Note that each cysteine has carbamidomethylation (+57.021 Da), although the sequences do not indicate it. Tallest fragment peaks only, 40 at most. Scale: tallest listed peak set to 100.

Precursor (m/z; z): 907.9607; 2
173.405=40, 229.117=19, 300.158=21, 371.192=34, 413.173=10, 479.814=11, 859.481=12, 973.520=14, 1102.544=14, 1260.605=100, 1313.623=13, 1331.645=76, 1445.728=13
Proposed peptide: LDAALAGTEDELADAALR (confidence 90%)
Modifications: none
Error: +0.6 ppm
Cleavages seen: 6 of 17
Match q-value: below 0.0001
From protein: Histidine--tRNA ligase (hisS, A0A0D8FTV4)
Neutral mass: 1813.907 Da
Order taken from the database: L1-D2, G7-T8, E9-R18
Peak annotations:
1102.54  y10
1260.61  y12
1331.65  y13
229.12  b2
300.16  b3
371.19  b4
1313.62  y13-H2O

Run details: The sample originates from Ferrimicrobium acidiphilum DSM 19497. Sample details: strain: DSM 19497; material: cells. Digested with trypsin. Peptides were fragmented with HCD and the spectra were recorded on Orbitrap Fusion.